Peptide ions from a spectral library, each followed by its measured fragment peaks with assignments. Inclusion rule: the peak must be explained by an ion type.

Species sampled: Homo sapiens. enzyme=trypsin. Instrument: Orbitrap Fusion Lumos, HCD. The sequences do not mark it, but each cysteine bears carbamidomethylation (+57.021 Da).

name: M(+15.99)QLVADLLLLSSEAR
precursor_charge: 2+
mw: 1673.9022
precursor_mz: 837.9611
peaks:
- mz: 101.071
  intensity: 8
  ann: "imm. Q"
- mz: 158.093
  intensity: 2
  ann: "y1-17"
- mz: 175.119
  intensity: 5
  ann: "y1"
- mz: 212.103
  intensity: 12
  ann: "b2-64"
- mz: 246.156
  intensity: 15
  ann: "y2"
- mz: 258.091
  intensity: 7
  ann: "b2-18"
- mz: 259.075
  intensity: 23
  ann: "b2-17"
- mz: 276.102
  intensity: 98
  ann: "b2"
- mz: 325.187
  intensity: 21
  ann: "b3-64"
- mz: 361.192
  intensity: 8
  ann: "a3"
- mz: 371.174
  intensity: 4
  ann: "b3-18"
- mz: 389.185
  intensity: 100
  ann: "b3"
- mz: 460.262
  intensity: 4
  ann: "a4"
- mz: 462.231
  intensity: 9
  ann: "y4"
- mz: 488.256
  intensity: 21
  ann: "b4"
- mz: 549.263
  intensity: 26
  ann: "y5"
- mz: 559.295
  intensity: 3
  ann: "b5"
- mz: 662.346
  intensity: 26
  ann: "y6"
- mz: 775.429
  intensity: 22
  ann: "y7"
- mz: 787.403
  intensity: 4
  ann: "b7"
- mz: 888.511
  intensity: 21
  ann: "y8"
- mz: 1001.607
  intensity: 23
  ann: "y9"
- mz: 1116.626
  intensity: 34
  ann: "y10"
- mz: 1187.666
  intensity: 67
  ann: "y11"
- mz: 1286.736
  intensity: 57
  ann: "y12"
- mz: 1399.828
  intensity: 22
  ann: "y13"
Estimated confidence: 99%

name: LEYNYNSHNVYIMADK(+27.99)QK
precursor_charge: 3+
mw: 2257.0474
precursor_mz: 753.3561
peaks:
- mz: 101.071
  intensity: 20
  ann: "imm. Q"
- mz: 102.055
  intensity: 25
  ann: "imm. E"
- mz: 104.053
  intensity: 6
  ann: "imm. M"
- mz: 110.071
  intensity: 12
  ann: "imm. H"
- mz: 129.102
  intensity: 28
  ann: "y1-18"
- mz: 130.086
  intensity: 10
  ann: "y1-17"
- mz: 136.075
  intensity: 86
  ann: "imm. Y"
- mz: 147.112
  intensity: 18
  ann: "y1"
- mz: 215.138
  intensity: 100
  ann: "a2"
- mz: 243.133
  intensity: 67
  ann: "b2"
- mz: 257.160
  intensity: 7
  ann: "y2-18"
- mz: 258.144
  intensity: 11
  ann: "y2-17"
- mz: 275.170
  intensity: 8
  ann: "y2"
- mz: 431.260
  intensity: 19
  ann: "y3"
- mz: 441.174
  intensity: 3
  ann: "int(YNY)"
- mz: 474.203
  intensity: 7
  ann: "int(MADK(+27.99))"
- mz: 546.287
  intensity: 11
  ann: "y4"
- mz: 617.327
  intensity: 21
  ann: "y5"
- mz: 748.363
  intensity: 34
  ann: "y6"
- mz: 861.449
  intensity: 14
  ann: "y7"
- mz: 1024.511
  intensity: 19
  ann: "y8"
- mz: 1237.629
  intensity: 7
  ann: "y10"
Estimated confidence: 90%